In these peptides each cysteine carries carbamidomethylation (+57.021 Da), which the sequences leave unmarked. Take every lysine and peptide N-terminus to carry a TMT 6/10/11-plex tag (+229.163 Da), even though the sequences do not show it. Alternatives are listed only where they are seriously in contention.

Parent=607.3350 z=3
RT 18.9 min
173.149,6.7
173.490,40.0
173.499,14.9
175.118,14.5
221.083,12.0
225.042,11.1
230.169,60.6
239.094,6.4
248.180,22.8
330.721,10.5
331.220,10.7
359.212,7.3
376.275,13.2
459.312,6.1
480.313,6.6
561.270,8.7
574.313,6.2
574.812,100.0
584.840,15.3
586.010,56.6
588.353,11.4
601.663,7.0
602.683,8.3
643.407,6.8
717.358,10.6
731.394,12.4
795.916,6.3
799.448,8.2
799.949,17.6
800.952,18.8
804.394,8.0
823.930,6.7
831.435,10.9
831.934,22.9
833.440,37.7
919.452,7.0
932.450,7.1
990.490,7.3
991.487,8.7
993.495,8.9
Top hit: ETEGASQVEAGKR
Posterior probability: 90%
Share of listed intensity explained: 23%
Cleavages seen: 6 of 12
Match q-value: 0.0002
Order not fixed by the main ion series: T2-A5, V8-E9, A10-K12
Annotation:
173.149,6.7 none
173.490,40.0 none
173.499,14.9 none
175.118,14.5 y1
221.083,12.0 none
225.042,11.1 none
230.169,60.6 intact tag
239.094,6.4 none
248.180,22.8 none
330.721,10.5 y4^2
331.220,10.7 a1
359.212,7.3 b1
376.275,13.2 none
459.312,6.1 none
480.313,6.6 none
561.270,8.7 none
574.313,6.2 none
574.812,100.0 none
584.840,15.3 none
586.010,56.6 none
588.353,11.4 none
601.663,7.0 prec-NH3^3
602.683,8.3 none
643.407,6.8 y4-NH3
717.358,10.6 b5
731.394,12.4 y12^2
795.916,6.3 none
799.448,8.2 none
799.949,17.6 none
800.952,18.8 none
804.394,8.0 b6
823.930,6.7 none
831.435,10.9 none
831.934,22.9 none
833.440,37.7 none
919.452,7.0 none
932.450,7.1 b7
990.490,7.3 none
991.487,8.7 none
993.495,8.9 none

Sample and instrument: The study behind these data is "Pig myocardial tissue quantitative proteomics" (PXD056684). The sample derives from Sus scrofa domesticus. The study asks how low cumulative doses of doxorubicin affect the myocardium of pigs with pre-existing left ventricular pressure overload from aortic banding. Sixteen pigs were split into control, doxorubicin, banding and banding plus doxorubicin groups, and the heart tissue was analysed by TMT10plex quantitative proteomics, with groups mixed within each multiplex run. Sample conditions: strain: Large White; material: myocardial tissue. Protein cleavage by trypsin. The spectra come from Orbitrap Fusion, and fragmentation was by HCD.